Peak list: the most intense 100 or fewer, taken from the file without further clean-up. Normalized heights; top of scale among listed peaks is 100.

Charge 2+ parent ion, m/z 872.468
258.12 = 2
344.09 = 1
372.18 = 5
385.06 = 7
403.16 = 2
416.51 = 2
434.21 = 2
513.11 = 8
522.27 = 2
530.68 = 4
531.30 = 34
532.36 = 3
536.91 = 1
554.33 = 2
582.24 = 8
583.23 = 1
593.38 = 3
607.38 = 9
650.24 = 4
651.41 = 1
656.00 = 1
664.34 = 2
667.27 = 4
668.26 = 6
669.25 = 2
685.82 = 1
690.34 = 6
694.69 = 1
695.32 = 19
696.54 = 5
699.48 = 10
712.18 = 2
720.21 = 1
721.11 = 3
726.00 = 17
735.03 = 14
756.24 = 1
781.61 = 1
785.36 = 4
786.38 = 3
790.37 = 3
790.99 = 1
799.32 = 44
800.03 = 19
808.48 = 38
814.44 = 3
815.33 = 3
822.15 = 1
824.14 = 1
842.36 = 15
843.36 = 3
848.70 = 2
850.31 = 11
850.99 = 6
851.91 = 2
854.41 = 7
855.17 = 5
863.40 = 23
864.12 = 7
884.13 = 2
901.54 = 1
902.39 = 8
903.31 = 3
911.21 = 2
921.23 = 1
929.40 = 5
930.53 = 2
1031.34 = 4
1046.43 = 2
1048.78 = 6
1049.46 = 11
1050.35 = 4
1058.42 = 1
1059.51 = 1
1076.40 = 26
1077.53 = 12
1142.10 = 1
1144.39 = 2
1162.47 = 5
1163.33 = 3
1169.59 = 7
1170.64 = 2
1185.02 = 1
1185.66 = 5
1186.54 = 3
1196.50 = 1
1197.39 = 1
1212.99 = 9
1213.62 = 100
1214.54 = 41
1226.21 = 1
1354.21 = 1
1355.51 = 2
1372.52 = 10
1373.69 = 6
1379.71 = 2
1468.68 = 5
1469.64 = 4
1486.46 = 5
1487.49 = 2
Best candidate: TRNPIIFSFHPSAEK
Confidence: 0.99
Modifications: none
Formula: C80H122N22O22
Share of listed intensity explained: 68%
Bonds covered: 9 of 14
Protein's organism: Trichococcus patagoniensis
Measured neutral mass: 1742.921 Da
Explained peaks: 1213.62 is b10 | 799.32 is b14²⁺ | 1214.54 is b10+i | 531.30 is y5 | 1076.40 is b9 | 863.40 is precursor-H2O²⁺ | 695.32 is b6 | 726.00 is b13-H2O²⁺ | 842.36 is b7 | 735.03 is b13²⁺ or y13-H2O²⁺ | 1077.53 is b9+i | 1049.46 is y9 | 1372.52 is y12 | 699.48 is b12²⁺ | 607.38 is b10²⁺ | 902.39 is y8 | 513.11 is y5-H2O | 582.24 is b5 | 1373.69 is y12+i | 668.26 is y6 | 372.18 is b3 | 1162.47 is y10 | 1185.66 is a10 | 929.40 is b8 | 667.27 is a6 | 1031.34 is y9-H2O | 650.24 is y6-H2O | 1050.35 is y9+i | 903.31 is y8+i | 532.36 is y5+i | 1163.33 is y10+i | 815.33 is y7 | 843.36 is b7+i | 814.44 is a7 | 1379.71 is b12-H2O | 669.25 is y6+i | 930.53 is b8+i | 583.23 is b5+i | 651.41 is y6-H2O+i

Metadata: The sample originates from Trichococcus patagoniensis. Proteins were digested with trypsin. Fragmentation by CID; spectra measured on LTQ Orbitrap. Fragments were measured at unit resolution, so match them within 0.5 m/z.